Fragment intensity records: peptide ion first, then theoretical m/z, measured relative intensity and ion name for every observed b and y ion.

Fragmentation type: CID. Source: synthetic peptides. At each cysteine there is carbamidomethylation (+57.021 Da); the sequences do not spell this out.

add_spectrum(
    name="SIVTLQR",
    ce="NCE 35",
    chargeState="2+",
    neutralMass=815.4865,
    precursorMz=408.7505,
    masses=[175.119, 201.123, 259.158, 300.192, 303.178, 308.692, 365.235, 401.239, 416.262, 514.324, 517.309, 616.378, 642.382, 729.462],
    heights=[35, 387, 4, 135, 62, 105, 24, 31, 68, 27, 318, 999, 24, 4],
    annotation=["y_1", "b_2", "y_4(2+)", "b_3", "y_2", "y_5(2+)", "y_6(2+)", "b_4", "y_3", "b_5", "y_4", "y_5", "b_6", "y_6"]
)

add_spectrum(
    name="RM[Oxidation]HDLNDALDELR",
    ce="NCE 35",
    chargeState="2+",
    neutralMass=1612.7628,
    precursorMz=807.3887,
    masses=[288.203, 304.144, 358.701, 392.182, 416.214, 417.246, 441.203, 449.695, 473.235, 485.214, 556.230, 587.291, 645.357, 663.791, 716.394, 720.333, 729.338, 783.357, 831.421, 898.384, 945.464, 969.421, 1058.548, 1082.505, 1173.575, 1197.532, 1310.634, 1326.574, 1439.658, 1457.669],
    heights=[295, 14, 30, 15, 21, 326, 68, 38, 30, 27, 209, 89, 85, 51, 999, 199, 82, 106, 42, 420, 13, 62, 608, 30, 77, 238, 64, 162, 11, 19],
    annotation=["y_2", "b_2", "y_6(2+)", "b_6(2+)", "y_7(2+)", "y_3", "b_3", "b_7(2+)", "y_8(2+)", "b_8(2+)", "b_4", "y_10(2+)", "y_5", "b_11(2+)", "y_6", "b_12(2+)", "y_12(2+)", "b_6", "y_7", "b_7", "y_8", "b_8", "y_9", "b_9", "y_10", "b_10", "y_11", "b_11", "b_12", "y_12"]
)

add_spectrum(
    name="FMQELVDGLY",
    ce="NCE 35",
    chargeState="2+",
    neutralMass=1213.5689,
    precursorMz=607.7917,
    masses=[182.081, 279.116, 295.165, 352.187, 407.175, 467.214, 536.217, 566.282, 649.301, 679.366, 748.370, 808.409, 863.397, 920.418, 936.467, 1033.502, 1067.508],
    heights=[54, 4, 39, 30, 20, 732, 39, 157, 133, 49, 999, 23, 41, 39, 5, 194, 2],
    annotation=["y_1", "b_2", "y_2", "y_3", "b_3", "y_4", "b_4", "y_5", "b_5", "y_6", "b_6", "y_7", "b_7", "b_8", "y_8", "b_9", "y_9"]
)

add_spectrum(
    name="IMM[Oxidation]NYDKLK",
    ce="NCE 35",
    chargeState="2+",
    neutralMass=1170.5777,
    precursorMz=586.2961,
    masses=[245.132, 252.163, 260.197, 388.292, 392.167, 464.234, 503.319, 506.210, 513.243, 529.754, 666.382, 669.273, 780.425, 784.300, 912.395, 927.460, 1025.479, 1058.501],
    heights=[652, 14, 203, 99, 53, 567, 108, 193, 357, 284, 62, 78, 105, 56, 229, 999, 142, 19],
    annotation=["b_2", "y_4(2+)", "y_2", "y_3", "b_3", "y_7(2+)", "y_4", "b_4", "b_8(2+)", "y_8(2+)", "y_5", "b_5", "y_6", "b_6", "b_7", "y_7", "b_8", "y_8"]
)